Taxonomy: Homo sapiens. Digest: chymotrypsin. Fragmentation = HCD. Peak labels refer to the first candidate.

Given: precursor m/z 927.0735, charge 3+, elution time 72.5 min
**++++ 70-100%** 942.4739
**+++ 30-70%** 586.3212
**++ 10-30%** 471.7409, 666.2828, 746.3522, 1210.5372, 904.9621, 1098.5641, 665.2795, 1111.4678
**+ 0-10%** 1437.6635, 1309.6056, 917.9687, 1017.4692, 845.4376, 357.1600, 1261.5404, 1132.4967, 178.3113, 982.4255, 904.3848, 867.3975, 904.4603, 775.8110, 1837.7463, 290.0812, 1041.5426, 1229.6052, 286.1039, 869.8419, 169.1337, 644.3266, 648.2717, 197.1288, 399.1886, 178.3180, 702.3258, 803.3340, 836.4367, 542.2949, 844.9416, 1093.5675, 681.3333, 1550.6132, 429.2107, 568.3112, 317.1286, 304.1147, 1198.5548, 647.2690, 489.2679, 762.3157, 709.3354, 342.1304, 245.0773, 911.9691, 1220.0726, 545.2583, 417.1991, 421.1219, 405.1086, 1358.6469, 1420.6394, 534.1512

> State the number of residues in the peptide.
26 residues long.

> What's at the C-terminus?
K, lysine.

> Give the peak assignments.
{"y5": 489.2679, "y6 +P": 586.3212, "y7 +C(cam)": 746.3522, "y9 +PV": 942.4739, "y9++": 471.7409, "y10 +V": 1041.5426, "y11 +G": 1098.5641, "y12 +M": 1229.6052, "y13 +E": 1358.6469, "b5": 429.2107, "b6 +L": 542.2949, "b7 +C(cam)": 702.3258, "b9 +SD": 904.3848, "b10 +I": 1017.4692, "b11 +D": 1132.4967, "b12 +E": 1261.5404, "b14 +C(cam)E": 1550.6132, "b14++": 775.8110, "b16++ +MG": 869.8419, "b17 +V": 1837.7463, "y6-H2O": 568.3112, "int(VP-CO)": 169.1337, "int(VP)": 197.1288, "int(DE)": 245.0773, "int(EC(cam))": 290.0812, "int(PVC(cam))": 357.1600, "int(DEC(cam))": 405.1086, "int(C(cam)EM)": 421.1219, "int(DEC(cam)E)": 534.1512}

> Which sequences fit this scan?
AGDGKLC(cam)SDIDEC(cam)EMGVPVC(cam)PPASSK, 99%